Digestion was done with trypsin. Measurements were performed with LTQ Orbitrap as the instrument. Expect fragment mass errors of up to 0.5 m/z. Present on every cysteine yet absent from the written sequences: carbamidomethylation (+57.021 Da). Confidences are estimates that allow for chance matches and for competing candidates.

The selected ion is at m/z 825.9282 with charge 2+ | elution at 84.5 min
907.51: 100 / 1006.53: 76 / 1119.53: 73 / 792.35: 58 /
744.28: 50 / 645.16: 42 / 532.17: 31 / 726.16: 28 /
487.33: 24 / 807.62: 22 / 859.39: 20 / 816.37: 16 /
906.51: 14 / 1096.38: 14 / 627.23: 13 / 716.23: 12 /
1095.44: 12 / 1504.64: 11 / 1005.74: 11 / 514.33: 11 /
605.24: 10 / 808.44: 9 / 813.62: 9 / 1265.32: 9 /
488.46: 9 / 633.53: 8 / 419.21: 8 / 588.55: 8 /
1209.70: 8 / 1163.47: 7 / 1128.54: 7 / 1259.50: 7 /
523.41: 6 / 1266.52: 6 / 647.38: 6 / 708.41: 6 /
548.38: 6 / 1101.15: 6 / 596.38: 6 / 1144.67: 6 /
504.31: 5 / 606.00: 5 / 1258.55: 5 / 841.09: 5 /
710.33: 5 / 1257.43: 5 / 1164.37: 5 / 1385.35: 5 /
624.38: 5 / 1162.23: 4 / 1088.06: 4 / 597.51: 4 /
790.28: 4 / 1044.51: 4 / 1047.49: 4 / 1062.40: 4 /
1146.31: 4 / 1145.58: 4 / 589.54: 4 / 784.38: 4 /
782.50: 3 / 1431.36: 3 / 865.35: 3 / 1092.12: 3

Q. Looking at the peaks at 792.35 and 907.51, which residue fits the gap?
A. Between the peaks lies a gap of 115.16, matching aspartate (D), for which the residue mass is 115.03.

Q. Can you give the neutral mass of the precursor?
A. It is 1649.842 Da, since (m/z − 1.00728) × 2 gives that value.

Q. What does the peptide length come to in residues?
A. The peptide is 15 residues long.

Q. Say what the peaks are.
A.
| m/z | ion |
|---|---|
| 419.21 | b4 |
| 532.17 | b5 |
| 627.23 | b6-H2O |
| 645.16 | b6 |
| 726.16 | b7-H2O |
| 744.28 | b7 |
| 792.35 | y7 |
| 859.39 | b8 |
| 907.51 | y8 |
| 1006.53 | y9 |
| 1119.53 | y10 |
| 1128.54 | b11 |
| 1257.43 | b12 |

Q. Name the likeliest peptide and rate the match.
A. DTSDIIVDPTAEQLK[Label:13C(6)] 0.99

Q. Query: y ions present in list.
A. y7, y8, y9 and y10.

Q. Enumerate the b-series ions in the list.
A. b4, b5, b6, b7, b8, b11 and b12.

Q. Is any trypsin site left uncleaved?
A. No missed sites.